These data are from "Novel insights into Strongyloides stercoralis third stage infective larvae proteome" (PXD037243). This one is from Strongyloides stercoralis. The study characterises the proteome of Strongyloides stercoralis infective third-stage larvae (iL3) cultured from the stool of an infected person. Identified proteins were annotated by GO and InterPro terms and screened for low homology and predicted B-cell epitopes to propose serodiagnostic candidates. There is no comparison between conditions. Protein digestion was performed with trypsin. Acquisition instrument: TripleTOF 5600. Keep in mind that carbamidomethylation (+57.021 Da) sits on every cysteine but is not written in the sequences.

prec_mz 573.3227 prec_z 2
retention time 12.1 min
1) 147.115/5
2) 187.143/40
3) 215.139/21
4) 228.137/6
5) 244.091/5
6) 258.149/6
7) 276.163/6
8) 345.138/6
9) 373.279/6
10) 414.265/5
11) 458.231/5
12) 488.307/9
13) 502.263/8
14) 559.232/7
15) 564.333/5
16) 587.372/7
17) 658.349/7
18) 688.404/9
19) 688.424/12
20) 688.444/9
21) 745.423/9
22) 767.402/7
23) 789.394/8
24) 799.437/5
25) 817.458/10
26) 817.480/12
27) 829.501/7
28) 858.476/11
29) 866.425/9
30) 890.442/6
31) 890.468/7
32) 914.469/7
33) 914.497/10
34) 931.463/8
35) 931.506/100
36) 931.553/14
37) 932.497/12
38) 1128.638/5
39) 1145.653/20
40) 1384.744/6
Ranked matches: {"TLNETVDILK": 0.99}
Molecular formula: C50H88N12O18 | Precursor error: -2.7 ppm | Matched intensity: 53% | From protein: 3-oxoacyl-[acyl-carrier-protein] reductase (A0A0K0ESQ6) | Taxon: Strongyloides stercoralis | Observed mass: 1144.631 Da | Stretches of unproven order: T1-L2
Marked peaks:
1) 147.115/5 [y1+]
2) 187.143/40 [a2+]
3) 215.139/21 [b2+]
4) 228.137/6 [?]
5) 244.091/5 [internal NE]
6) 258.149/6 [?]
7) 276.163/6 [?]
8) 345.138/6 [internal NET]
9) 373.279/6 [y3+]
10) 414.265/5 [?]
11) 458.231/5 [b4+]
12) 488.307/9 [y4+]
13) 502.263/8 [?]
14) 559.232/7 [?]
15) 564.333/5 [?]
16) 587.372/7 [y5+]
17) 658.349/7 [b6+]
18) 688.404/9 [?]
19) 688.424/12 [y6+]
20) 688.444/9 [?]
21) 745.423/9 [?]
22) 767.402/7 [?]
23) 789.394/8 [?]
24) 799.437/5 [?]
25) 817.458/10 [y7+]
26) 817.480/12 [?]
27) 829.501/7 [?]
28) 858.476/11 [?]
29) 866.425/9 [?]
30) 890.442/6 [?]
31) 890.468/7 [?]
32) 914.469/7 [?]
33) 914.497/10 [y8-NH3+]
34) 931.463/8 [?]
35) 931.506/100 [y8+]
36) 931.553/14 [?]
37) 932.497/12 [?]
38) 1128.638/5 [?]
39) 1145.653/20 [?]
40) 1384.744/6 [?]